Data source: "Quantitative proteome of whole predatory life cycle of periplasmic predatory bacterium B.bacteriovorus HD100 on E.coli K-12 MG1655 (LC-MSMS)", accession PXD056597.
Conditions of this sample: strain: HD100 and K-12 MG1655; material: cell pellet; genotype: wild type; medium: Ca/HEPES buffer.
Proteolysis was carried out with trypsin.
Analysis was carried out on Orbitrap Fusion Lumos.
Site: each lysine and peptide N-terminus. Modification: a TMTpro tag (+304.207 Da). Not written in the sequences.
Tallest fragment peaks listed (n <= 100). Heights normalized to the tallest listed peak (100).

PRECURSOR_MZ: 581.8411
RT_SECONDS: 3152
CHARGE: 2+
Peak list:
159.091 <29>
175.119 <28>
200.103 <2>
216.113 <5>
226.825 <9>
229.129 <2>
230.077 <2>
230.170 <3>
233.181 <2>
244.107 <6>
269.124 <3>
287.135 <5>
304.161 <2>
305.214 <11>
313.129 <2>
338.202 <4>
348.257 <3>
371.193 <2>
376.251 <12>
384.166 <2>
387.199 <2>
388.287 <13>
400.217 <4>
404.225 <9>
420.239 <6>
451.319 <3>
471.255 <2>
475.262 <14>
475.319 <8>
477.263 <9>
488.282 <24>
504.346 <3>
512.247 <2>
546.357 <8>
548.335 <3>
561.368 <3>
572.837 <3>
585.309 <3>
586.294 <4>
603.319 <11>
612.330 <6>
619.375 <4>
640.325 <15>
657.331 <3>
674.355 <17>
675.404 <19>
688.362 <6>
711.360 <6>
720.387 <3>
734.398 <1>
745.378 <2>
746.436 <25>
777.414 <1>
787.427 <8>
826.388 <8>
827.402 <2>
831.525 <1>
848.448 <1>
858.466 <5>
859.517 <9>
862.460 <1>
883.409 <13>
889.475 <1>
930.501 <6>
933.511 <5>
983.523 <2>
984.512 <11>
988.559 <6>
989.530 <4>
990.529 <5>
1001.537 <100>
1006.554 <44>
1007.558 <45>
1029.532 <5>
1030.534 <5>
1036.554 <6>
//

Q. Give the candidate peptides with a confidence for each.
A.
1. AVAEALER (confident, 99%)

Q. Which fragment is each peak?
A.
* 175.119 = y_1
* 287.135 = y_2-NH3
* 304.161 = y_2
* 305.214 = tag ion
* 348.257 = a_1
* 371.193 = int VAEA
* 376.251 = b_1
* 400.217 = y_3-NH3
* 471.255 = y_4-NH3
* 475.319 = b_2
* 488.282 = y_4
* 546.357 = b_3
* 572.837 = p-H2O²⁺
* 675.404 = b_4
* 688.362 = y_6
* 746.436 = b_5
* 787.427 = y_7
* 831.525 = a_6
* 859.517 = b_6
* 988.559 = b_7
Probably mixed in: DGYADGWAQAGTAR [z=3] - y_4 404.225, y_5 475.262, b_2 477.263, y_6 603.319, b_3 640.325, y_7 674.355, b_4 711.360, b_5 826.388, b_6 883.409